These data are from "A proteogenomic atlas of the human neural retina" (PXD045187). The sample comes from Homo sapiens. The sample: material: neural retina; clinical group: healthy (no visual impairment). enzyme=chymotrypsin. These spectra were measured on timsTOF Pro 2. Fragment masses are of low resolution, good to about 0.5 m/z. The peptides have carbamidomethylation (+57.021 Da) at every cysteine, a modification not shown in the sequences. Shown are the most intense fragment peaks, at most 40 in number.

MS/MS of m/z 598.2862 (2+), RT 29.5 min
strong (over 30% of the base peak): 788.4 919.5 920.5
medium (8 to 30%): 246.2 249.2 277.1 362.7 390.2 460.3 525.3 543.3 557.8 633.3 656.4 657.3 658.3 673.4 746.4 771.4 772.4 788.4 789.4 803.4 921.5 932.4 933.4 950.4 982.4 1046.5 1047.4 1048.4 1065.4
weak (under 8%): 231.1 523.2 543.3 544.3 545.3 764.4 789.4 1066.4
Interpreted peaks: 246.2 y2+, 249.2 a2+, 277.1 b2+, 390.2 b3-H2O+, 460.3 y8++, 523.2 b4+, 545.3 y5+, 633.3 b5-H2O+, 656.4 y6-NH3+, 673.4 y6+, 746.4 b6-H2O+, 764.4 b6+, 771.4 y7-NH3+, 788.4 y7+, 789.4 y7+ isotope, 803.4 b7-H2O+, 919.5 y8+, 920.5 y8+ isotope, 932.4 b8-H2O+, 950.4 b8+, 1046.5 b9-H2O+, 1047.4 b9-NH3+
Peptide call: EFMDKLGENL, confident
Modifications: none
Elemental formula: C52H82N12O18S
From protein: Isocitrate dehydrogenase [NADP] cytoplasmic (IDH1, O75874)
Protein's organism: Homo sapiens
Precursor neutral mass: 1194.558 Da